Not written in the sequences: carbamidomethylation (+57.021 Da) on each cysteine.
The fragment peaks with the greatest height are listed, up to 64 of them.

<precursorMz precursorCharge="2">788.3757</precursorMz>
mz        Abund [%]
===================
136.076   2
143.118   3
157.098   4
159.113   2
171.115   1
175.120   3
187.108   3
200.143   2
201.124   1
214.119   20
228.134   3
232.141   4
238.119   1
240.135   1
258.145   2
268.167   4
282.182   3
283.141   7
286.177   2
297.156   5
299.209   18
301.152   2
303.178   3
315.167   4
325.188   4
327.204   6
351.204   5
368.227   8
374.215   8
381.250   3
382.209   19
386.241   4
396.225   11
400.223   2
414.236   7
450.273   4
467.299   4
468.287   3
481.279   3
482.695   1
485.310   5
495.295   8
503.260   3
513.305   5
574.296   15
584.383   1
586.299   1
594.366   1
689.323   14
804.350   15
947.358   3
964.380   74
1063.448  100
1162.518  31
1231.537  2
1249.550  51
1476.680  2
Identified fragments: 175.120 (y1 +R); 232.141 (y2 +G); 303.178 (y3 +A); 374.215 (y4 +A); 503.260 (y5 +E); 574.296 (y6 +A); 689.323 (y7 +D); 804.350 (y8 +D); 964.380 (y9 +C); 482.695 (y9(2+)); 1063.448 (y10 +V); 1162.518 (y11 +V); 1249.550 (y12 +S); 1476.680 (y15 +GGL); 157.098 (b2 +VG); 214.119 (b3 +G); 327.204 (b4 +L); 414.236 (b5 +S); 513.305 (b6 +V); 947.358 (y9-NH3); 1231.537 (y12-H2O); 396.225 (b5-H2O); 495.295 (b6-H2O); 594.366 (b7-H2O); 299.209 (a4); 386.241 (a5); 485.310 (a6); 159.113 (int. SV-CO); 187.108 (int. SV); 201.124 (int. LS); 228.134 (int. GGL); 240.135 (int. GLS-H2O); 258.145 (int. GLS); 268.167 (int. SVV-H2O); 286.177 (int. SVV); 315.167 (int. GGLS)
Interpretation: VGGLSVVCDDAEAAGR
Est. probability: 0.99
Next best: nothing close
Modifications: only the fixed ones | Formula: C63H106N20O25S | From protein: Aminotransferase (tyrB, A0A7H8UA47) | Location: 256-271 | Protein's organism: Enterobacter cloacae | Precursor neutral mass: 1574.737 Da

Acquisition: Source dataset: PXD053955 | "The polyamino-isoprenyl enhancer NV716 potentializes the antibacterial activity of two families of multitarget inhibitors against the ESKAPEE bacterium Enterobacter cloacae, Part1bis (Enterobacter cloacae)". The specimen is from Enterobacter cloacae. Sample details: strain: ATCC 23355; material: cell lysate; extract: streptavidin enrichment of click-labelled proteins. Enzymatic digestion was performed using trypsin. Measured on Q Exactive Plus. Fragments with a clear isotope pattern were recalculated as singly charged ions.